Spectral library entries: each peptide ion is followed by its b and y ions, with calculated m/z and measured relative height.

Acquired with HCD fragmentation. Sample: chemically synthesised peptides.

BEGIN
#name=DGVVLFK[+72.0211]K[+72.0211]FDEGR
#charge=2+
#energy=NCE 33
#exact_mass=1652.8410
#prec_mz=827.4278
  173.056=6 b2
  175.119=12 y1
  232.140=17 y2
  272.124=87 b3
  361.183=31 y3
  371.193=25 b4
  476.210=14 y4
  484.277=7 b5
  512.259=6 y7 2+
  585.793=8 y8 2+
  623.278=30 y5
  631.345=2 b6
  823.394=52 y6
  831.461=1 b7
  1023.511=60 y7
  1170.579=100 y8
  1283.663=84 y9
  1382.731=25 y10
END

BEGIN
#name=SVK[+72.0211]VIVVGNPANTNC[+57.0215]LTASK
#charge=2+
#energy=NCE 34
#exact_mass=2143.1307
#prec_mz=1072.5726
  147.113=11 y1
  387.224=100 b3
  486.292=45 b4
  599.376=18 b5
END

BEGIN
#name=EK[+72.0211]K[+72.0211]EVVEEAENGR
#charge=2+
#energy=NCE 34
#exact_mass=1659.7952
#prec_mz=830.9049
  175.119=9 y1
  232.140=5 y2
  330.166=56 b2
  346.183=15 y3
  429.234=24 b6 2+
  475.226=10 y4
  530.282=21 b3
  546.263=27 y5
  558.277=4 b8 2+
  659.325=4 b4
  675.306=29 y6
  758.393=4 b5
  804.348=68 y7
  903.417=100 y8
  1002.485=68 y9
  1131.528=76 y10
  1331.644=64 y11
END

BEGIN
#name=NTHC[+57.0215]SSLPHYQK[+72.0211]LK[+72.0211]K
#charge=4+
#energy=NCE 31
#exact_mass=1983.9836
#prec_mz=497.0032
  147.113=28 y1
  216.098=19 b2
  230.660=2 y3 2+
  330.718=2 y4 2+
  347.229=38 y2
  460.313=10 y3
  476.279=6 y6 2+
  509.233=3 b12 3+
  544.809=34 y7 2+
  593.335=100 y8 2+
  649.877=6 y9 2+
  660.429=10 y4
  663.288=2 b11 2+
  693.393=8 y10 2+
  736.909=6 y11 2+
  788.488=7 y5
  951.551=23 y6
  1088.610=6 y7
  1185.663=1 y8
END

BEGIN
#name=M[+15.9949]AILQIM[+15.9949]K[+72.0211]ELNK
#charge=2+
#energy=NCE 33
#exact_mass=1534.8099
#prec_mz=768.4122
  147.113=6 y1
  219.080=51 b2
  261.156=13 y2
  332.164=100 b3
  374.240=9 y3
  445.248=8 b4
  503.282=8 y4
  573.307=5 b5
  602.834=2 y9 2+
  686.391=4 b6
  703.398=12 y5
  833.426=3 b7
  850.434=23 y6
  963.518=26 y7
  1091.577=27 y8
  1162.585=1 b9
  1204.661=35 y9
  1317.745=9 y10
  1388.782=3 y11
END

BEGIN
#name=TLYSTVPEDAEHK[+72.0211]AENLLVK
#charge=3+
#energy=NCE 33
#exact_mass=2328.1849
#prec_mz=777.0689
  147.113=79 y1
  215.139=100 b2
  246.181=36 y2
  359.265=8 y3
  378.202=8 b3
  472.349=8 y4
  715.435=8 y6
  772.367=36 b13 2+
  786.472=17 y7
  832.928=77 y14 2+
  986.588=10 y8
  1123.647=19 y9
  1664.849=17 y14
END

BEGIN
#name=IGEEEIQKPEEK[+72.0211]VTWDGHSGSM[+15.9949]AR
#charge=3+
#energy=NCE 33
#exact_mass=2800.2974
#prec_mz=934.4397
  171.113=21 b2
  175.119=30 y1
  246.156=8 y2
  300.155=35 b3
  381.172=7 y7 2+
  409.682=17 y8 2+
  429.198=22 b4
  467.196=21 y9 2+
  537.245=31 y5
  558.241=67 b5
  560.235=12 y10 2+
  610.759=33 y11 2+
  624.277=54 y6
  671.325=28 b6
  741.870=7 b12 2+
  760.352=9 y13 2+
  761.336=18 y7
  799.383=23 b7
  818.357=66 y8
  824.873=9 y14 2+
  927.478=16 b8
  933.384=56 y9
  934.967=19 b15 2+
  937.921=100 y16 2+
  1001.968=55 y17 2+
  1065.997=9 y18 2+
  1119.464=43 y10
  1122.539=11 y19 2+
  1153.573=8 b10
  1187.061=9 y20 2+
  1220.511=66 y11
  1251.582=12 y21 2+
  1282.616=15 b11
  1319.580=17 y12
  1344.614=8 y23 2+
  1482.732=8 b12
  1519.696=9 y13
  1581.801=7 b13
  1682.848=7 b14
  1874.834=11 y16
END

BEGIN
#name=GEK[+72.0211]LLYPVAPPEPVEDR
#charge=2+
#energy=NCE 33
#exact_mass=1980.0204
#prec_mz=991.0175
  175.119=9 y1
  187.071=3 b2
  290.146=3 y2
  387.187=33 b3
  469.733=4 y8 2+
  500.271=14 b4
  613.356=6 b5
  615.310=11 y5
  776.419=5 b6
  841.405=2 y7
  938.458=44 y8
  1009.495=11 y9
  1108.563=5 y10
  1205.616=100 y11
  1368.679=28 y12
  1481.763=9 y13
  1594.848=2 y14
END

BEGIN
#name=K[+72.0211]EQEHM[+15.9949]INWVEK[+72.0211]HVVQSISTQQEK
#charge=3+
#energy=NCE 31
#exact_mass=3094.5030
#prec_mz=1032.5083
  147.113=20 y1
  276.155=9 y2
  330.166=15 b2
  404.214=43 y3
  458.225=9 b3
  549.748=3 b8 2+
  587.267=20 b4
  633.320=27 y5
  692.322=6 b10 2+
  692.365=15 y12 2+
  720.352=22 y6
  724.326=31 b5
  833.436=2 y7
  856.901=17 b12 2+
  856.944=3 y14 2+
  871.361=11 b6
  920.468=66 y8
  925.431=52 b13 2+
  974.965=50 b14 2+
  984.445=12 b7
  1024.499=25 b15 2+
  1048.527=50 y9
  1056.540=19 y17 2+
  1088.528=33 b16 2+
  1098.488=11 b8
  1147.595=100 y10
  1232.102=10 b19 2+
  1246.664=22 y11
  1284.568=8 b9
  1319.650=10 y21 2+
  1346.655=2 b21 2+
  1383.636=12 b10
  1383.723=23 y12
  1410.685=9 b22 2+
  1512.679=15 b11
  1583.839=5 y13
  1712.795=11 b12
  1712.881=4 y14
END

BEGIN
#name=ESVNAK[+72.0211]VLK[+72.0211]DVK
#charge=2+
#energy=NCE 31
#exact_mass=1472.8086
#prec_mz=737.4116
  147.113=79 y1
  217.082=46 b2
  246.181=35 y2
  316.150=18 b3
  361.208=42 y3
  430.193=5 b4
  487.300=10 y7 2+
  501.230=13 b5
  561.324=60 y4
  579.840=4 y9 2+
  629.374=5 y10 2+
  674.408=100 y5
  701.346=8 b6
  773.477=98 y6
  800.415=1 b7
  913.499=4 b8
  973.593=73 y7
  1044.630=53 y8
  1113.615=2 b9
  1158.673=63 y9
  1228.642=4 b10
  1257.741=9 y10
END

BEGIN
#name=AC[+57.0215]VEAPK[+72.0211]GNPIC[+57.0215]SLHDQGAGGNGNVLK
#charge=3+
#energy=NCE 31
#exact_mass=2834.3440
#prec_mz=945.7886
  147.113=69 y1
  232.075=5 b2
  260.197=69 y2
  331.143=10 b3
  351.201=1 y7 2+
  359.265=9 y3
  443.741=6 y10 2+
  473.308=13 y4
  530.330=40 y5
  565.283=5 y12 2+
  628.276=3 b6
  633.813=27 y13 2+
  733.871=24 y15 2+
  758.416=59 y8
  829.453=13 y9
  885.413=100 b8
  886.474=66 y10
  918.955=25 y18 2+
  975.976=7 y19 2+
  999.456=12 b9
  1004.487=5 y20 2+
  1014.533=61 y11
  1067.986=10 b20 2+
  1129.560=80 y12
  1153.071=4 y22 2+
  1153.518=22 b22 2+
  1209.593=4 b11
  1266.619=33 y13
  1379.703=23 y14
  1466.735=47 y15
  1626.765=2 y16
  2077.943=2 b19
END

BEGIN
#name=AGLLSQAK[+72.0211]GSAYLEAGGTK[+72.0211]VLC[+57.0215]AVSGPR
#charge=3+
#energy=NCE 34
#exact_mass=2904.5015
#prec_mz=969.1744
  129.066=5 b2
  165.100=12 y3 2+
  175.119=100 y1
  242.150=9 b3
  272.172=33 y2
  355.234=8 b4
  416.225=10 y4
  442.266=8 b5
  731.383=8 b14 2+
  960.996=9 y18 2+
  1080.581=12 b21 2+
  1219.632=12 b12
END

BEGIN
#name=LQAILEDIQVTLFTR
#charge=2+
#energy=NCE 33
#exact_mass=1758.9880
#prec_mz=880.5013
  175.119=15 y1
  242.150=84 b2
  276.167=6 y2
  313.187=100 b3
  423.235=11 y3
  426.271=18 b4
  536.319=7 y4
  539.355=2 b5
  637.367=17 y5
  736.435=15 y6
  783.425=3 b7
  864.494=29 y7
  977.578=36 y8
  1092.605=41 y9
  1221.647=67 y10
  1334.731=89 y11
  1447.816=23 y12
  1518.853=40 y13
END